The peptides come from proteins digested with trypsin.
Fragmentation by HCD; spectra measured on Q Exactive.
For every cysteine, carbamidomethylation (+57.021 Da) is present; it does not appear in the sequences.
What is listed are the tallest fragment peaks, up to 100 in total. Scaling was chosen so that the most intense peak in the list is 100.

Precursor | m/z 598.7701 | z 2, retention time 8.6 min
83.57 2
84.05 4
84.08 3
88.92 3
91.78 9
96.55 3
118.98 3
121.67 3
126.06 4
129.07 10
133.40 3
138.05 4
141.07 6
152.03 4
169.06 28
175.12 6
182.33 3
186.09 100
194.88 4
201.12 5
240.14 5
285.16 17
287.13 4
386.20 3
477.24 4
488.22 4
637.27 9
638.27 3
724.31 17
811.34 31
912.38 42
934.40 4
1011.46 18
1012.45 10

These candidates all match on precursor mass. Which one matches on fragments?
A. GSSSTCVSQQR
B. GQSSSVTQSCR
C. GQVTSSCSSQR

GQVTSSCSSQR (C).

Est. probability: 99%
Peak annotations: 84.05 Q-NH3 immonium, 169.06 b2-NH3, 175.12 y1, 186.09 b2, 201.12 internal VT, 285.16 b3, 386.20 b4, 477.24 y4, 637.27 y5, 724.31 y6, 811.34 y7, 912.38 y8, 1011.46 y9